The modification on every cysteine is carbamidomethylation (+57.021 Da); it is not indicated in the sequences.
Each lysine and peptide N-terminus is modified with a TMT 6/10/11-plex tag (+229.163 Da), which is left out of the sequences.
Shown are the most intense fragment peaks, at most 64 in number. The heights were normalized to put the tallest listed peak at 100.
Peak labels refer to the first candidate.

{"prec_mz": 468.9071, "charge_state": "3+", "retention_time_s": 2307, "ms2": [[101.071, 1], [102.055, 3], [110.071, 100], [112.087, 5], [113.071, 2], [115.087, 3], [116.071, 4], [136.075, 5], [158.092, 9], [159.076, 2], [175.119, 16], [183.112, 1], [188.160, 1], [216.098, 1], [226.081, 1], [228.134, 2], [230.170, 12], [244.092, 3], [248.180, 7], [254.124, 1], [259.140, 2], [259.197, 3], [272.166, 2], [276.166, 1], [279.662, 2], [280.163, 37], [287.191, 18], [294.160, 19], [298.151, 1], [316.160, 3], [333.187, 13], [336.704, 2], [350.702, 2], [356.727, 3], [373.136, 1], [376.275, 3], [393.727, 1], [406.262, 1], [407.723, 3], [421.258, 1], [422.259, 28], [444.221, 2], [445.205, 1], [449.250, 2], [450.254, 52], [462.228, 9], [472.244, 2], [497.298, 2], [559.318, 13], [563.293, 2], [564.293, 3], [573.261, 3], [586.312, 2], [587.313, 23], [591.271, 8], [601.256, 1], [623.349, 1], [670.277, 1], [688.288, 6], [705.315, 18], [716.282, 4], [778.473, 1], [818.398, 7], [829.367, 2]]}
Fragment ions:
175.119 y1
276.166 y2
333.187 y3
462.228 y4
591.271 y5
705.315 y6
818.398 y7
287.191 b1
450.254 b2
587.313 b3
294.160 b3^2
350.702 b4^2
407.723 b5^2
472.244 b6^2
158.092 y1-NH3
259.140 y2-NH3
316.160 y3-NH3
444.221 y4-H2O
445.205 y4-NH3
573.261 y5-H2O
688.288 y6-NH3
259.197 a1
422.259 a2
559.318 a3
159.076 int(GT)
216.098 int(NE-CO)
226.081 int(NE-H2O)
228.134 int(LN)
244.092 int(NE)
373.136 int(NEE)
102.055 immonium E
110.071 immonium H
112.087 immonium R-NH3
136.075 immonium Y
230.170 intact tag
Peptide call: GYHLNEEGTR
Conf.: almost certain
Modifications: only the fixed ones | Elemental formula: C57[13C]4H94N17[15N]O20 | Intensity explained: 81% | Bond coverage: 9 of 9 | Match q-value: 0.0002 | Protein match: Fibulin-1 (FBLN1, A0A3Q1MJB2) | Protein positions: 347-356 | Order taken from the database: none

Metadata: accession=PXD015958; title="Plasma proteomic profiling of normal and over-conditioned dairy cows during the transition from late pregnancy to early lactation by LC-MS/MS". Sample: Bos taurus. Sample conditions: strain: Holstein; material: blood plasma. Protease used: trypsin. MS used: Q Exactive Plus.